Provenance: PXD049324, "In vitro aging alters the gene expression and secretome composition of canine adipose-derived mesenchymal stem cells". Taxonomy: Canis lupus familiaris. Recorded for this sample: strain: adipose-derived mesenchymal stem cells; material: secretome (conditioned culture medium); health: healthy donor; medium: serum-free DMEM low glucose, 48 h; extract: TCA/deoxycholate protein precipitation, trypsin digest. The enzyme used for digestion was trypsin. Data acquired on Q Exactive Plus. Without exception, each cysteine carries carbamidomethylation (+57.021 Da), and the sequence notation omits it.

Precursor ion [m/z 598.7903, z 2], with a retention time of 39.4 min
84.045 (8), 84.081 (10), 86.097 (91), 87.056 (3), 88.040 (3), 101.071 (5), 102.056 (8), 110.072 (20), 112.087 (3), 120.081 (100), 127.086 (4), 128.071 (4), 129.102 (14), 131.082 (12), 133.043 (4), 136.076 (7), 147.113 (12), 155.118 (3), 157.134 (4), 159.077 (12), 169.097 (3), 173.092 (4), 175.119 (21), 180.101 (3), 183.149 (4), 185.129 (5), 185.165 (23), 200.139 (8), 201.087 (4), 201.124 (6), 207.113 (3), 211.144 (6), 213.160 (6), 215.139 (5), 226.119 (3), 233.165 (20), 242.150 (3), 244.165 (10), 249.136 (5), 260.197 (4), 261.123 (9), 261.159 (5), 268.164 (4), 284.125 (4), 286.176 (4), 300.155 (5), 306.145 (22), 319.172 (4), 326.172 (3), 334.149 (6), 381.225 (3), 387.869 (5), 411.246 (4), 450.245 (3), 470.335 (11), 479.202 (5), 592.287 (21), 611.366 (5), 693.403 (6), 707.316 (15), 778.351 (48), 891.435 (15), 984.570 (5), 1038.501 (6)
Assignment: SAFIADLCGSR, probability 99%
Molecular formula: C50H81N15O17S; Mass error: +0.4 ppm; Intensity explained: 61%; Backbone bonds with an ion: 8 of 10; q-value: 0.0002; Measured neutral mass: 1195.566 Da; Stretches of unproven order: S1-A2, G9-S10
Assigned peaks: Imm-L/I 86.097 | Imm-D 88.040 | Imm-R-NH3 112.087 | Imm-F 120.081 | a2 131.082 | Imm-C(cam) 133.043 | internal-IA-CO 157.134 | b2 159.077 | y1 175.119 | internal-IA 185.129 | internal-FI-CO 233.165 | internal-FI 261.159 | internal-IAD 300.155 | b3 306.145 | y3 319.172 | y4 479.202 | y5 592.287 | y6 707.316 | y7 778.351 | y8 891.435 | y9 1038.501